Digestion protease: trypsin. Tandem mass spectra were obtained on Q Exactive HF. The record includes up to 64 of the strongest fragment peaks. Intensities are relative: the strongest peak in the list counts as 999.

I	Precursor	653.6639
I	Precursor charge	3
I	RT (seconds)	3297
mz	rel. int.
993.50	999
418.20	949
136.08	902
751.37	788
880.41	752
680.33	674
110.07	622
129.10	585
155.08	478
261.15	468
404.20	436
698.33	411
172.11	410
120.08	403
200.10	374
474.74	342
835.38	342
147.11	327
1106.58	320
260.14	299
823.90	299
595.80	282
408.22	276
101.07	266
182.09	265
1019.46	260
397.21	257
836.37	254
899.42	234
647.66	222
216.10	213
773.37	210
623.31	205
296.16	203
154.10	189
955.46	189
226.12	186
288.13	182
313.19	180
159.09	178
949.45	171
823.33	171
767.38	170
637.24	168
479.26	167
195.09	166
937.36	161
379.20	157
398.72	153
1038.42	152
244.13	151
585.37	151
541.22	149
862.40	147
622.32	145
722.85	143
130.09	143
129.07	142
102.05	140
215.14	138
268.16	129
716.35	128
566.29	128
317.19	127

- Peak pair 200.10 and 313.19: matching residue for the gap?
  The residue matching the gap of 113.09 is leucine or isoleucine (L/I), residue mass 113.08.

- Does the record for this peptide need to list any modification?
  No, none to report.

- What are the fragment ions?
  147.11 → y1
261.15 → y2
408.22 → y3
479.26 → y4
566.29 → y5
623.31 → y6
680.33 → y7
751.37 → y8
880.41 → y9
993.50 → y10
1106.58 → y11
622.32 → y12^2
773.37 → y15^2
823.90 → y16^2
200.10 → b2
313.19 → b3
129.10 → y1-H2O
130.09 → y1-NH3
244.13 → y2-NH3
862.40 → y9-H2O
182.09 → b2-H2O
296.16 → b3-NH3
397.21 → b4-NH3
698.33 → b7-H2O
835.38 → b8-H2O
836.37 → b8-NH3
418.20 → b8-H2O^2
949.45 → b9-NH3
474.74 → b9-H2O^2
595.80 → b11-H2O^2
767.38 → b16-H2O^2
101.07 → a1
172.11 → a2
647.66 → p-H2O^3
129.07 → AG internal
195.09 → GH internal
215.14 → LT internal
216.10 → TN internal
102.05 → imm E
110.07 → imm H
120.08 → imm F

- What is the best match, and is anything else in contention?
  QALTNMGHILEAGGSAFNK, 99%

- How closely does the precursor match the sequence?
  Since the calculated m/z is 653.6633, the error works out to +1.0 ppm.

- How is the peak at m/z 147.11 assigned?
  That peak, m/z 147.11, is y1: the last residue (K), charge 1+.

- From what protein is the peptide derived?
  2-iminobutanoate/2-iminopropanoate deaminase-like isoform X2 (LOC116288938, A0A6P8HGF7, Actinia tenebrosa), residues 65 to 83.